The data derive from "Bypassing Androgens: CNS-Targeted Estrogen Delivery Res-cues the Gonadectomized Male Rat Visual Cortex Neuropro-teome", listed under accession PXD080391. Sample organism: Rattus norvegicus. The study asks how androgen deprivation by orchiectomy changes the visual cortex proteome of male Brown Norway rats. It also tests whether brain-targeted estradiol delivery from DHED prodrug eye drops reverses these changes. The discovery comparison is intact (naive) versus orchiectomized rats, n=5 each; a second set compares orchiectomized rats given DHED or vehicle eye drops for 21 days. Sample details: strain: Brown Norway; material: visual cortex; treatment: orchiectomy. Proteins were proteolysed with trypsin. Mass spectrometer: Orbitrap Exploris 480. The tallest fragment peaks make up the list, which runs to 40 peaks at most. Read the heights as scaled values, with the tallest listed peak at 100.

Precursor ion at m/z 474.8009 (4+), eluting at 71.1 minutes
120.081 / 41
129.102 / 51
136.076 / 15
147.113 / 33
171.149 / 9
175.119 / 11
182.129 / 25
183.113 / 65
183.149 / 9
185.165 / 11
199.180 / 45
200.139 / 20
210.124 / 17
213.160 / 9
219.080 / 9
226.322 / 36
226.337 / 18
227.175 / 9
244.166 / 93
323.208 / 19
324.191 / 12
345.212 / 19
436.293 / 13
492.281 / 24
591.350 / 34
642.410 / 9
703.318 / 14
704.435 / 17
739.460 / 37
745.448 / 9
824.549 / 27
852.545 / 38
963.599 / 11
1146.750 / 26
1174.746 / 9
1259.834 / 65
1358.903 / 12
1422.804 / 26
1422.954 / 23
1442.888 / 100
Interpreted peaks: 147.113: y1 +K; 244.166: y2 +P; 345.212: y3 +T; 492.281: y4 +F; 591.350: y5 +V; 704.435: y6 +I; 1442.888: y12; 129.102: y1-H2O; 210.124: b2-H2O; 323.208: b3-H2O; 324.191: b3-NH3; 436.293: b4-H2O; 1174.746: b10-H2O; 200.139: a2; 185.165: int(VL-CO); 199.180: int(LL-CO); 213.160: int(VL); 227.175: int(LL); 739.460: int(PFRKPL); 120.081: imm F
Putative peptide: QVLLPFRKPLIVFTPK
P(correct): 90%
Modified residues: none
Monoisotopic mass: 1895.1761 Da
Species: Rattus norvegicus
Precursor neutral mass: 1895.174 Da
Residues the ladder does not order: Q1-L4, P5-L10